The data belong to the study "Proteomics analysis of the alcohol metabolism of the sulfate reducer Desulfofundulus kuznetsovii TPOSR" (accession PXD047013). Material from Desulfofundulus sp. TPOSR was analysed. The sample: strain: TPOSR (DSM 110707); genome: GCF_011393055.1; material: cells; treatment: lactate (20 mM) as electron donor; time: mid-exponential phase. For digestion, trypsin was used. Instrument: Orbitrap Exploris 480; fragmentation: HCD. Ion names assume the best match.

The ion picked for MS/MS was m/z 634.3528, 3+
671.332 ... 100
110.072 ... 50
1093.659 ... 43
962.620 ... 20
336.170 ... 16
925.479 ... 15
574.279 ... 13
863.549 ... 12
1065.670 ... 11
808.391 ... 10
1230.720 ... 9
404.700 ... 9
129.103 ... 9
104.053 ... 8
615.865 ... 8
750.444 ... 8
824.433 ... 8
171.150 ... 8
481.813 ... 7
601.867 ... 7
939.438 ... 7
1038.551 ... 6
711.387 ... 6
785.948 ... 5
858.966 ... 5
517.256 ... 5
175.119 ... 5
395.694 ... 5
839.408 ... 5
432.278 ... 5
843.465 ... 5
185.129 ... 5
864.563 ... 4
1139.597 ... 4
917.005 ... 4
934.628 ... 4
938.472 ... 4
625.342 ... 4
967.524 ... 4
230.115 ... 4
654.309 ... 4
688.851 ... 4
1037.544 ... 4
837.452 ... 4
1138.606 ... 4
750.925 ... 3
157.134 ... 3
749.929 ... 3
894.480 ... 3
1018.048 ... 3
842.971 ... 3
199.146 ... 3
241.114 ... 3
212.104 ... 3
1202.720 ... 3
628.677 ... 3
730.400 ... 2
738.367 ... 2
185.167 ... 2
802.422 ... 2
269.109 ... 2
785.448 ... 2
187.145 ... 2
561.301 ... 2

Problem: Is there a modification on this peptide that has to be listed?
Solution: No, none.

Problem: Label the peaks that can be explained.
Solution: y6 671.332, immonium H 110.072, b11 1093.659, b10 962.620, y6^2+ 336.170, y5 574.279, b9 863.549, a11 1065.670, y7 808.391, b12 1230.720, y7^2+ 404.700, immonium M 104.053, b12^2+ 615.865, b10^2+ 481.813, y8 939.438, y16^2+ 858.966, y4 517.256, y1 175.119, b9^2+ 432.278, b2 185.129, a10 934.628, y6-17 654.309, y13^2+ 688.851, a2 157.134, y17^2+ 894.480, int MH-28 241.114, a12 1202.720, prec-17^3+ 628.677, y15^2+ 802.422, int MH 269.109

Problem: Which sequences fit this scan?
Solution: LALARPGALVMHPGPMNR
Estimated confidence: almost certain, 99%